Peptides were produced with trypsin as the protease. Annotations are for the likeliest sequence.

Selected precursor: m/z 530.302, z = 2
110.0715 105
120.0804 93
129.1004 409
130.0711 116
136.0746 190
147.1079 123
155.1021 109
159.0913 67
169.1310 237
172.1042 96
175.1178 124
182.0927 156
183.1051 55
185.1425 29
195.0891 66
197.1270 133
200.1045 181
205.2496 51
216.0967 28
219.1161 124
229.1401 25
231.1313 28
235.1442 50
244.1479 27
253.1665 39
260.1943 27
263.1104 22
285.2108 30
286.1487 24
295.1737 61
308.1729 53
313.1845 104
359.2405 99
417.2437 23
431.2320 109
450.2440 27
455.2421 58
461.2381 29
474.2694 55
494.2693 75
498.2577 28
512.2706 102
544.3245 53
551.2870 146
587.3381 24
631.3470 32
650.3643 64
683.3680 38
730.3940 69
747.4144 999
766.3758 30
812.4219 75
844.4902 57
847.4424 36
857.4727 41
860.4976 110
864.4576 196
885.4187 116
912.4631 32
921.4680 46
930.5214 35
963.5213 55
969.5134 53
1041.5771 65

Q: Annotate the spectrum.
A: 175.1178 is y1 +R, 450.2440 is y3 +FQ, 551.2870 is y4 +T, 650.3643 is y5 +V, 747.4144 is y6 +P, 860.4976 is y7 +I, 200.1045 is b2 +QA, 313.1845 is b3 +I, 286.1487 is y2-NH3, 730.3940 is y6-NH3, 182.0927 is b2-H2O, 295.1737 is b3-H2O, 120.0804 is F immonium

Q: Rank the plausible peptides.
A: QAIPVTFQR 99%